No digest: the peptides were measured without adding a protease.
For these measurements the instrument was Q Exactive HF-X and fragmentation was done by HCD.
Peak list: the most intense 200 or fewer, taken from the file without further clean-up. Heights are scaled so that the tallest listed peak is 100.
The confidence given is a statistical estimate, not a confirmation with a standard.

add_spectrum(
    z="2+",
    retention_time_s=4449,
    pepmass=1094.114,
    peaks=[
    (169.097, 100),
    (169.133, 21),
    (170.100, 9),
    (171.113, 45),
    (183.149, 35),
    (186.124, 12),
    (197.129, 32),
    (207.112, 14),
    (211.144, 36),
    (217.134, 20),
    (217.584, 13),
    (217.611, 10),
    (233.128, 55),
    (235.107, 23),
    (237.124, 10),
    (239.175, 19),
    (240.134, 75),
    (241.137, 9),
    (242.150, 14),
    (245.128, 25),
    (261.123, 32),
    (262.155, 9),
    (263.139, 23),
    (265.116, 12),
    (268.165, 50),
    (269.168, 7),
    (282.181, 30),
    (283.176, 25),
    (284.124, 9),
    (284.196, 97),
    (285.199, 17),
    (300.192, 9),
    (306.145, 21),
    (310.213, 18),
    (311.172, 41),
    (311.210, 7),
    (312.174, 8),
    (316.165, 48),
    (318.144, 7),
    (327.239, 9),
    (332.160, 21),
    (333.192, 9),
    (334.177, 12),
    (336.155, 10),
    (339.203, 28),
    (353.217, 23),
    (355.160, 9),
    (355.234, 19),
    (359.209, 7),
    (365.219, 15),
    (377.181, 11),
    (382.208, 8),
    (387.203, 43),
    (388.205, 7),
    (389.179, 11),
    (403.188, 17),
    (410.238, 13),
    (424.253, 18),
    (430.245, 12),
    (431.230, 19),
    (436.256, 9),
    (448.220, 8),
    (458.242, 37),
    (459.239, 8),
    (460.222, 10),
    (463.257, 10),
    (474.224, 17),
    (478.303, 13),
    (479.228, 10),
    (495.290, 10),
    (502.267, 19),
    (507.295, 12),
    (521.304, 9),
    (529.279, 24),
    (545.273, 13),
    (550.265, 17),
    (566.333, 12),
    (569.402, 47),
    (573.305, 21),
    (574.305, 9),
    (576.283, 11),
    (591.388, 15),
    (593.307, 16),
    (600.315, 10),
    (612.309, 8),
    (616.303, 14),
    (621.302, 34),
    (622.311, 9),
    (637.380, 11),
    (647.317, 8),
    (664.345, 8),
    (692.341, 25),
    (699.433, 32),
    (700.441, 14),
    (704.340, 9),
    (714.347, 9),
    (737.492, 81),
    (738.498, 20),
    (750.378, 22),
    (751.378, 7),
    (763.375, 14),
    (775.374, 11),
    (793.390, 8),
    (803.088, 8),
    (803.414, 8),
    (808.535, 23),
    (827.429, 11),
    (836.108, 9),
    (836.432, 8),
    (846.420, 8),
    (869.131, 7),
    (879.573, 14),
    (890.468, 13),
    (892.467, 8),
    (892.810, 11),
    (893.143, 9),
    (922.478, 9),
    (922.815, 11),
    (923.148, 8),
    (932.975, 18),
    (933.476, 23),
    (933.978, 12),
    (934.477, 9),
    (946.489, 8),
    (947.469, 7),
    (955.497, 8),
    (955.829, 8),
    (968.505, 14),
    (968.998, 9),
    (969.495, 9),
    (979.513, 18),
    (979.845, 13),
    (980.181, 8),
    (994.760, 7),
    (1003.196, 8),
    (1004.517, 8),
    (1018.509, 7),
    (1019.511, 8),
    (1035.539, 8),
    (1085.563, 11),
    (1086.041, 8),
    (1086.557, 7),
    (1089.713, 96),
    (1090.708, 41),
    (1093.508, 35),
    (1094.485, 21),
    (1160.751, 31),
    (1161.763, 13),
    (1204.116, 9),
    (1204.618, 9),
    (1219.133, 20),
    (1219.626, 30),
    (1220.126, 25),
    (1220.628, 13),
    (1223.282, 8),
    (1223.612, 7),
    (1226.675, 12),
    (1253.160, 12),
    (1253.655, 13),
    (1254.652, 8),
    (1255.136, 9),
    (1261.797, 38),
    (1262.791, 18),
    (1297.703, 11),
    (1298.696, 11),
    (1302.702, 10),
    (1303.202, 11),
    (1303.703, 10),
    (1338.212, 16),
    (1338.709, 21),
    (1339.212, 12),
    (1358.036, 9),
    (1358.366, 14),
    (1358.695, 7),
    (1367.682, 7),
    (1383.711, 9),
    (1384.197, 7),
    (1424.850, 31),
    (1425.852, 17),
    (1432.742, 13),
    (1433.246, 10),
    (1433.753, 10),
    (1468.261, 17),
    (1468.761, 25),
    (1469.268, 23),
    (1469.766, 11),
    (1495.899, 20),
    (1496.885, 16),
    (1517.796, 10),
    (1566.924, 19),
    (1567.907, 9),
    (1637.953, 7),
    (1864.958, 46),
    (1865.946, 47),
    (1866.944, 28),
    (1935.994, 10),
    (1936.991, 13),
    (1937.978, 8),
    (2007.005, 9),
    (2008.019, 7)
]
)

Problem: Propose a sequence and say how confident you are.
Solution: YAAPFAAAYTAPIAAPAPVLLK - confident

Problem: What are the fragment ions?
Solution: a2 at 207.11; b2 at 235.11; internal-AAP at 240.13; internal-AAP isotope at 241.14; internal-APV at 268.17; internal-APV isotope at 269.17; internal-API at 282.18; b3 at 306.15; internal-PVL at 310.21; internal-AAPA at 311.17; internal-AAPA isotope at 312.17; internal-APF at 316.17; internal-AYT-H2O at 318.14; internal-AYT at 336.16; internal-APIA at 353.22; internal-PAPV at 365.22; internal-AAAY at 377.18; internal-AAPF at 387.20; internal-AAPF isotope at 388.21; internal-PFAAA at 458.24; internal-PAPVL at 478.30; internal-PIAAPA at 521.30; b5 at 550.27; y5 at 569.40; internal-PAPVLL at 591.39; a6 at 593.31; b6 at 621.30; b6 isotope at 622.31; a7 at 664.35; b7 at 692.34; y7 at 737.49; y7 isotope at 738.50; b8 at 763.38; y8 at 808.54; y9 at 879.57; y11 at 1089.71; y11 isotope at 1090.71; y12 at 1160.75; y12 isotope at 1161.76; y13 at 1261.80; y13 isotope at 1262.79; y14 at 1424.85; y14 isotope at 1425.85; b15-H2O at 1432.74; b15-H2O isotope at 1433.75; y15 at 1495.90; y16 at 1566.92; y17 at 1637.95

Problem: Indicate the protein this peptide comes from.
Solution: Cuticle protein 16.5 (HERILL_LOCUS5705, A0A7R8UL81), residues 108 to 129 (shared; other genes: 2).

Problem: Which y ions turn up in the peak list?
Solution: y5, y7, y8, y9, y11, y12, y13, y14, y15, y16 and y17.